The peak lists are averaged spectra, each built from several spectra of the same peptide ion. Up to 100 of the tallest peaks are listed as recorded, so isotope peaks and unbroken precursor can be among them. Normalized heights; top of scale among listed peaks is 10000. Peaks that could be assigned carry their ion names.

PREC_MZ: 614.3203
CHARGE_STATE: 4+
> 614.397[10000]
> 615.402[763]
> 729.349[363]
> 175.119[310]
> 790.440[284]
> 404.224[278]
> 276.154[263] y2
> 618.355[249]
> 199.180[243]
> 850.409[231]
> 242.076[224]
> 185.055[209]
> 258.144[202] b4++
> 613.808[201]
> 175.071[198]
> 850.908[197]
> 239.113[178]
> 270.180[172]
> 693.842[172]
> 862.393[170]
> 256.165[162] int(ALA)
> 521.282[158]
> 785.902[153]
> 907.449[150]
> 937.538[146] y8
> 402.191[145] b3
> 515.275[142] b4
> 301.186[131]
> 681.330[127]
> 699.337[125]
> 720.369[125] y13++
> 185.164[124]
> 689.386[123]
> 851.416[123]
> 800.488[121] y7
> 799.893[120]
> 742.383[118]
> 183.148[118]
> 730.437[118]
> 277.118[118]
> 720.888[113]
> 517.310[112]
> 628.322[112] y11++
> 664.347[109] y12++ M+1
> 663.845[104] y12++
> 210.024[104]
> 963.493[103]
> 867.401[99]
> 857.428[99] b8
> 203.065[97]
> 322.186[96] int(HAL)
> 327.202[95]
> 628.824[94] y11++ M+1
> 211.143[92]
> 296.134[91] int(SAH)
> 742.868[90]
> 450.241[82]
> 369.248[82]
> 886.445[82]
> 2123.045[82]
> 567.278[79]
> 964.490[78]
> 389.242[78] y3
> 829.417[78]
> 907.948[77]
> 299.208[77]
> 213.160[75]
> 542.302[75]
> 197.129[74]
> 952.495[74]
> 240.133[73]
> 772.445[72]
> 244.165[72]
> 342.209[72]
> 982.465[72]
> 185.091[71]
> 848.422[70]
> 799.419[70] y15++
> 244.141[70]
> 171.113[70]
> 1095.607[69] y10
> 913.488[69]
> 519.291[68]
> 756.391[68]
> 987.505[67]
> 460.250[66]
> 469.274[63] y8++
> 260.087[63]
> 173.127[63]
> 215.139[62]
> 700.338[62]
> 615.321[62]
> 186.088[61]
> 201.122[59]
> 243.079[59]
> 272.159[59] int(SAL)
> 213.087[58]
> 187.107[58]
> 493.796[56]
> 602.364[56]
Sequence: MNRLPSSASALAC[+57.0215]SAHALNLIEK
Conf.: almost certain
Formula: C103H176N32O33S2 | Theoretical neutral mass: 2453.2519 Da | Intensity explained: 11% | Bonds covered: 11 of 22 | Species: Escherichia coli | Order not fixed by the main ion series: M1-R3, P5-A8, S9-A10, S14-A15, A17-L20, E22-K23

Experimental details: Material from Escherichia coli was analysed. Fragmentation | HCD.